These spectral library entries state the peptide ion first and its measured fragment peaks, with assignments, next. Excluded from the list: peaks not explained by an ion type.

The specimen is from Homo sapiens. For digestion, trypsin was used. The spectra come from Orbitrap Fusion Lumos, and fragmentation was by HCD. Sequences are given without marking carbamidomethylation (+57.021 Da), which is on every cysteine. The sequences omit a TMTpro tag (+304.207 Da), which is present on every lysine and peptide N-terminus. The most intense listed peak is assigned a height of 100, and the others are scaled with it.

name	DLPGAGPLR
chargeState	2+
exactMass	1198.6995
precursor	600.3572
| m/e | Abund | ion |
| :--- | :--- | :--- |
| 157.1084 | 1 | y1-H2O |
| 158.0921 | 2 | y1-NH3 |
| 175.1187 | 19 | y1 |
| 226.1182 | 1 | int. PGA |
| 305.2142 | 5 | whole tag |
| 368.2290 | 8 | y3-NH3 |
| 385.2553 | 1 | y3 |
| 420.2415 | 35 | b1 |
| 425.2506 | 10 | y4-NH3 |
| 442.2766 | 2 | y4 |
| 493.2769 | 2 | int. PGAGPL |
| 496.2873 | 1 | y5-NH3 |
| 505.3304 | 3 | a2 |
| 513.3159 | 1 | y5 |
| 533.3257 | 19 | b2 |
| 570.3364 | 4 | y6 |
| 591.3512 | 5 | precursor-H2O^2 |
| 650.3620 | 8 | y7-NH3 |
| 667.3887 | 23 | y7 |
| 687.4005 | 6 | b4 |
| 730.4422 | 3 | a5 |
| 758.4366 | 10 | b5 |
| 763.4479 | 4 | y8-NH3 |
| 780.4724 | 100 | y8 |
| 815.4586 | 25 | b6 |
| 912.5162 | 1 | b7 |
| 997.6019 | 3 | a8 |
| 1025.5922 | 2 | b8 |
$$$$
Reliability: 0.99

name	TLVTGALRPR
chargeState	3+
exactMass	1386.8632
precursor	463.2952
| m/e | Abund | ion |
| :--- | :--- | :--- |
| 157.1081 | 5 | y1-H2O |
| 159.0757 | 12 | int. TG |
| 175.1186 | 22 | y1 |
| 230.1134 | 4 | int. TGA |
| 255.1449 | 12 | y2-NH3 |
| 271.1815 | 4 | y4^2 |
| 272.1712 | 36 | y2 |
| 305.2139 | 6 | whole tag |
| 335.2112 | 8 | y6^2 |
| 385.7346 | 16 | y7^2 |
| 406.2617 | 49 | b1 |
| 411.2458 | 9 | y3-NH3 |
| 428.2728 | 5 | y3 |
| 435.2690 | 7 | y8^2 |
| 457.2904 | 4 | precursor-H2O^3 |
| 457.6248 | 4 | precursor-H2O^3 13C |
| 491.3510 | 9 | a2 |
| 491.8106 | 14 | y9^2 |
| 501.3352 | 10 | b2-H2O |
| 519.3458 | 100 | b2 |
| 524.3296 | 13 | y4-NH3 |
| 541.3561 | 6 | y4 |
| 558.8555 | 5 | b8^2 |
| 590.4199 | 5 | a3 |
| 595.3672 | 16 | y5-NH3 |
| 612.3921 | 7 | y5 |
| 618.4142 | 29 | b3 |
| 652.3882 | 44 | y6-NH3 |
| 669.4147 | 34 | y6 |
| 752.4501 | 5 | y7-H2O |
| 753.4359 | 67 | y7-NH3 |
| 770.4622 | 57 | y7 |
| 852.5037 | 27 | y8-NH3 |
| 869.5307 | 28 | y8 |
| 965.5889 | 18 | y9-NH3 |
| 982.6143 | 19 | y9 |
$$$$
Reliability: 0.99

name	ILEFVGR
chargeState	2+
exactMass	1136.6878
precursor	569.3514
| m/e | Abund | ion |
| :--- | :--- | :--- |
| 112.0871 | 4 | imm. R-NH3 |
| 120.0809 | 31 | imm. F |
| 157.1085 | 5 | y1-H2O |
| 158.0924 | 19 | y1-NH3 |
| 175.1189 | 62 | y1 |
| 215.1138 | 27 | y2-NH3 |
| 232.1404 | 12 | y2 |
| 305.2143 | 15 | whole tag |
| 314.1822 | 11 | y3-NH3 |
| 331.2087 | 13 | y3 |
| 390.2022 | 13 | int. LEF |
| 390.3038 | 21 | a1 |
| 418.2988 | 42 | b1 |
| 461.2504 | 6 | y4-NH3 |
| 478.2771 | 74 | y4 |
| 489.2700 | 3 | int. LEFV |
| 503.3887 | 4 | a2 |
| 531.3826 | 27 | b2 |
| 560.3466 | 11 | precursor-H2O^2 |
| 607.3192 | 12 | y5 |
| 632.4307 | 5 | a3 |
| 660.4251 | 100 | b3 |
| 703.3776 | 4 | y6-NH3 |
| 720.4030 | 46 | y6 |
| 779.4984 | 15 | a4 |
| 807.4933 | 76 | b4 |
| 878.5666 | 4 | a5 |
| 906.5611 | 19 | b5 |
| 963.5822 | 10 | b6 |
$$$$
Reliability: 0.99

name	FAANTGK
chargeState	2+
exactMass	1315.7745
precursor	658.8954
| m/e | Abund | ion |
| :--- | :--- | :--- |
| 305.2143 | 38 | whole tag |
| 424.2882 | 39 | a1 |
| 451.3201 | 31 | y1 |
| 452.2832 | 100 | b1 |
| 495.3250 | 9 | a2 |
| 508.3419 | 64 | y2 |
| 523.3201 | 70 | b2 |
| 566.3624 | 9 | a3 |
| 594.3574 | 59 | b3 |
| 609.3894 | 55 | y3 |
| 649.8891 | 12 | precursor-H2O^2 |
| 650.3819 | 36 | precursor-NH3^2 |
| 680.4050 | 8 | a4 |
| 706.4065 | 9 | y4-NH3 |
| 708.3997 | 60 | b4 |
| 723.4319 | 60 | y4 |
| 781.4518 | 8 | a5 |
| 794.4690 | 59 | y5 |
| 809.4474 | 41 | b5 |
| 847.4951 | 4 | y6-H2O |
| 865.5056 | 83 | y6 |
| 866.4674 | 15 | b6 |
$$$$
Reliability: 0.99

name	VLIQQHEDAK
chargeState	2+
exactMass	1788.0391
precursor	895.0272
| m/e | Abund | ion |
| :--- | :--- | :--- |
| 305.2148 | 29 | whole tag |
| 376.2889 | 21 | a1 |
| 404.2838 | 100 | b1 |
| 451.3211 | 51 | y1 |
| 489.3730 | 16 | a2 |
| 517.3683 | 77 | b2 |
| 522.3580 | 62 | y2 |
| 630.4532 | 86 | b3 |
| 637.3857 | 39 | y3 |
| 693.3888 | 22 | y9^2 |
| 758.5122 | 56 | b4 |
| 766.4304 | 50 | y4 |
| 886.0251 | 28 | precursor-H2O^2 |
| 886.5708 | 60 | b5 |
| 903.4879 | 93 | y5 |
| 995.6359 | 12 | a6 |
| 1013.5374 | 13 | y6-H2O |
| 1014.5211 | 18 | y6-NH3 |
| 1023.6309 | 28 | b6 |
| 1031.5468 | 32 | y6 |
| 1142.5785 | 33 | y7-NH3 |
| 1152.6698 | 29 | b7 |
| 1159.6042 | 51 | y7 |
| 1267.7001 | 86 | b8 |
| 1272.6890 | 36 | y8 |
| 1338.7368 | 32 | b9 |
| 1368.7410 | 16 | y9-NH3 |
| 1385.7771 | 70 | y9 |
$$$$
Reliability: 0.99